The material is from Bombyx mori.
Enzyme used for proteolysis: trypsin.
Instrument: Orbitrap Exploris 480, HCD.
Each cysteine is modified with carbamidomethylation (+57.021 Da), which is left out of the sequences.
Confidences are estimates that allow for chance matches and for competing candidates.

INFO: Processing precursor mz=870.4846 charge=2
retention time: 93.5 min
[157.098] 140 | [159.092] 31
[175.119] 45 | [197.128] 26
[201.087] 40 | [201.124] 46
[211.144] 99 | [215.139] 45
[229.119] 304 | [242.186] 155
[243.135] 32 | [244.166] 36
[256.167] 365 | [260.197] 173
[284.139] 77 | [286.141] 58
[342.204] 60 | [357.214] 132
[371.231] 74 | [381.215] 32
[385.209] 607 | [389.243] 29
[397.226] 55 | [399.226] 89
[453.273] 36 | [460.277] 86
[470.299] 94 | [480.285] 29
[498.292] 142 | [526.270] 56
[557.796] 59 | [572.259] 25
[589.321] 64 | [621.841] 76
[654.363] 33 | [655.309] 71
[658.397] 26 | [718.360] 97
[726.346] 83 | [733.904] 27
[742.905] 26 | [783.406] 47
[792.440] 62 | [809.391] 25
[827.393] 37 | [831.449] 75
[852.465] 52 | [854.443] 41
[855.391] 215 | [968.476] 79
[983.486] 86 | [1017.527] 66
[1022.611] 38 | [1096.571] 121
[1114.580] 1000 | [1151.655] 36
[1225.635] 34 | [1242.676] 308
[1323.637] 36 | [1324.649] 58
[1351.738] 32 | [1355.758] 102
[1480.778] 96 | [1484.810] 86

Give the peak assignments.
157.098	b2
159.092	imm W
201.087	internal EA
201.124	internal VE-CO
215.139	internal EI-CO
229.119	internal VE
242.186	y2-H2O
243.135	internal EI
256.167	b3
260.197	y2
284.139	internal PW
342.204	internal VEI
357.214	a4
371.231	y3-H2O
385.209	b4
389.243	y3
397.226	internal PWI
460.277	y4
470.299	a5
480.285	b5-H2O
498.292	b5
526.270	internal PWIE
557.796	y9²⁺
589.321	y5
621.841	y10²⁺
655.309	internal PWIEE
718.360	y6
726.346	internal PWIEEA
733.904	y12-H2O²⁺
742.905	y12²⁺
792.440	y13²⁺
831.449	y7
1017.527	y8
1022.611	b9
1096.571	y9-H2O
1114.580	y9
1151.655	b10
1242.676	y10
1351.738	b12
1355.758	y11
1480.778	b13
1484.810	y12

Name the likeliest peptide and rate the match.
GVVEIKPWIEEAEIK (confident)